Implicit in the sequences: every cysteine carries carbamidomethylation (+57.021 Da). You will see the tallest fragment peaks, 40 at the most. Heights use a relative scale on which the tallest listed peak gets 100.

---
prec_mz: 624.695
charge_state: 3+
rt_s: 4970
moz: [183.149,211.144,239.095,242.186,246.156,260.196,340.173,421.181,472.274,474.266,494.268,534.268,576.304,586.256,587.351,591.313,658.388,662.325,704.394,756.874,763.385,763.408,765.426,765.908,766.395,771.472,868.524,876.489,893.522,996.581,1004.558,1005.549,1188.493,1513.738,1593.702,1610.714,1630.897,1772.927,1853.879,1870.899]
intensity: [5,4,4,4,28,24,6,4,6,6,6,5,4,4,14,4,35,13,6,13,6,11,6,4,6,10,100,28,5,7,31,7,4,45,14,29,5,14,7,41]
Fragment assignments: 183.149 -> internal PL-CO; 211.144 -> internal PL; 242.186 -> b2; 246.156 -> y2; 421.181 -> internal PGHE; 474.266 -> y4; 494.268 -> b9-NH3++; 534.268 -> internal PGHEL; 587.351 -> y5; 658.388 -> y6; 662.325 -> internal PGHELQ; 763.408 -> b7; 765.426 -> y14++; 771.472 -> y7; 868.524 -> y8; 876.489 -> b8; 996.581 -> y9; 1004.558 -> b9; 1630.897 -> y15
Best candidate: KLTPGHELQPLALIDAR
Conf.: high
Close rivals: -
Modifications: none
Theoretical neutral mass: 1871.0629 Da
Share of listed intensity explained: 56%
Backbone bonds with an ion: 10 of 16
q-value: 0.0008
Precursor neutral mass: 1871.063 Da
Stretches of unproven order: K1-L2, P4-E7, I14-D15, A16-R17

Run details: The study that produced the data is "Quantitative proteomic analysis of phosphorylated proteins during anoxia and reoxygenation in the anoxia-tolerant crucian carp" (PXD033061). Organism(s): Carassius carassius. The sample: material: brain; extract: phosphopeptides (TiO2 enrichment). The enzyme used for digestion was trypsin. Data were collected on Q Exactive.